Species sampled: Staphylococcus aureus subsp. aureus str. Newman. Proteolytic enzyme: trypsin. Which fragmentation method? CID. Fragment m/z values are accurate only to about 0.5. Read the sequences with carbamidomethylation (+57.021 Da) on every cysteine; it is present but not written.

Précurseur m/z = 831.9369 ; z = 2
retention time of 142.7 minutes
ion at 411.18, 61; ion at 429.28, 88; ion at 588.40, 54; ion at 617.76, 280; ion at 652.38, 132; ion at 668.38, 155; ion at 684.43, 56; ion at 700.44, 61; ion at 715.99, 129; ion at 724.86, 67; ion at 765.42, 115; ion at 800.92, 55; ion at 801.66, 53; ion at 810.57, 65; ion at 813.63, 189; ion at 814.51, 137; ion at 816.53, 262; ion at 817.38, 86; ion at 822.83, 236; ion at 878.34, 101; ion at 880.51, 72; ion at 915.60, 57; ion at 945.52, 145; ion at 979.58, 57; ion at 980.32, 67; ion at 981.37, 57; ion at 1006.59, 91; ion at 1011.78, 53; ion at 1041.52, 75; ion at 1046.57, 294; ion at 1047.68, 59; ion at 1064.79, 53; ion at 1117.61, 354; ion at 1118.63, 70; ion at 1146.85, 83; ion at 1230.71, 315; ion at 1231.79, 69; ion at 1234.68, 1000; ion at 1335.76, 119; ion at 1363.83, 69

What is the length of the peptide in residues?
14 residues in total.

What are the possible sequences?
ITLTPMQIINMMTR - 99%

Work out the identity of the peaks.
b4-H2O+: 411.18
b4+: 429.28
y10++: 617.76
y5+: 652.38
y11++: 668.38
y12-H2O++: 715.99
y12++: 724.86
y6+: 765.42
precursor-H2O++: 822.83
y7+: 878.34
b8-H2O+: 880.51
y8+: 1006.59
b9+: 1011.78
y10+: 1234.68
y11+: 1335.76

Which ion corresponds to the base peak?
What appears at m/z 1234.68 is y10+, namely the last 10 residues (PMQIINMMTR), charge 1+.

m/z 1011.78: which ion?
You are looking at b9+ at m/z 1011.78, which corresponds to the first 9 residues (ITLTPMQII), charge 1+.